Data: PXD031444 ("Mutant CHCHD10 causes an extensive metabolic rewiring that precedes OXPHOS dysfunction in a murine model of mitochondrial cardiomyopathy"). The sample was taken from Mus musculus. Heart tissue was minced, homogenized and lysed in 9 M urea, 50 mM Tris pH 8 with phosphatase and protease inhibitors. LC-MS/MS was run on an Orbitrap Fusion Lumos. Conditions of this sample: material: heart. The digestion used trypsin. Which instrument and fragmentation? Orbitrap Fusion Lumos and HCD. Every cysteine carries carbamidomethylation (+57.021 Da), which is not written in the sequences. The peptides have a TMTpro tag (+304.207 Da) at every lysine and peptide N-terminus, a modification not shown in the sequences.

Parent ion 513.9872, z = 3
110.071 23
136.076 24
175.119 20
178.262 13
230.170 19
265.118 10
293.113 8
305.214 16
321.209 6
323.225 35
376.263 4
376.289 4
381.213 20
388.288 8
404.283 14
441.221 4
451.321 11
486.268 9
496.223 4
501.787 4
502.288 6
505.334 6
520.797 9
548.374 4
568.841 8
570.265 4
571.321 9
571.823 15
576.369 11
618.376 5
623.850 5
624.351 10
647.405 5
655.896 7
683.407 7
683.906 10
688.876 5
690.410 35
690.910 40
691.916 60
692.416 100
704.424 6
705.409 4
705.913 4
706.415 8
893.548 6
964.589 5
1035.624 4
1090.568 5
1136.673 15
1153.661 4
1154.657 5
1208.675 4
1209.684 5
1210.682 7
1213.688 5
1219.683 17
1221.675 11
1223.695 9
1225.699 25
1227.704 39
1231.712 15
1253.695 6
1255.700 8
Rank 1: VTAAGQTKR (prob. 90%)
Mods: only the fixed ones | Share of listed intensity explained: 15% | Bonds covered: 6 of 8 | Protein: Dysferlin (Dysf, Q9ESD7) | Residues: 245-253 | Residues the ladder does not order: Q6-K8
Ion assignments:
y1: 175.12
whole tag: 305.21
a1: 376.29
b1: 404.28
b2: 505.33
a3: 548.37
y8++: 568.84
b3: 576.37
b4: 647.41
b5: 704.42
y5: 893.55
y6: 964.59
y7: 1035.62
y8: 1136.67